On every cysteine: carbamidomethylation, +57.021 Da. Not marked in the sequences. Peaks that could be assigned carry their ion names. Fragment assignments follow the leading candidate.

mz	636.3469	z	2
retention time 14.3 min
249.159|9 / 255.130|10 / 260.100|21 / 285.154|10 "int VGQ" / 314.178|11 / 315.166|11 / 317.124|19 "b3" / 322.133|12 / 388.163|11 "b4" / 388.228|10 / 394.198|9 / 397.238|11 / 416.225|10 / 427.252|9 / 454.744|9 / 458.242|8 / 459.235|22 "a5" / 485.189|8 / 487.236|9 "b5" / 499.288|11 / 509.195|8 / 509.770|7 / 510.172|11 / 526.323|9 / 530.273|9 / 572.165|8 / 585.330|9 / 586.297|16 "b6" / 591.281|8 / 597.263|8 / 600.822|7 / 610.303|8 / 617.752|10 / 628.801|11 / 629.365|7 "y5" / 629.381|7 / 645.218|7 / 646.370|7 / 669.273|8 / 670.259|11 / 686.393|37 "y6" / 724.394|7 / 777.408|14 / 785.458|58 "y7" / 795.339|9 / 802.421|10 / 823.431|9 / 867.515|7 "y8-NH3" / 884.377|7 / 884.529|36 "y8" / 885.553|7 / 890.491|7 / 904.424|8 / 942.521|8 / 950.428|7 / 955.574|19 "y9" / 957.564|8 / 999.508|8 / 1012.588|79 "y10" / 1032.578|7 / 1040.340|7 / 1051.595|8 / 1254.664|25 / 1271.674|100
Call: MQGAVVGQQVVR
Estimated confidence: confident, 99%
Matched intensity: 37% | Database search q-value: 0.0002 | From protein: Polyadenylate-binding protein RBP47B' (LOC104219585, A0A1U7W2U8) | Residues: 282-293 | Stretches of unproven order: M1-Q2, Q8-R12

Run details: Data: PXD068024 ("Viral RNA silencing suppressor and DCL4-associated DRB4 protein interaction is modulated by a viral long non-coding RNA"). This one is from Nicotiana benthamiana. The sample: material: leaf; treatment: TurboID-EYFP-p14 (bait); extract: streptavidin enrichment of biotinylated proteins; dose: 200 µM biotin; time: 40 h post-infiltration plus 6 h biotin; method: timsTOF Pro 2, DDA. Peptides were generated by digestion with trypsin.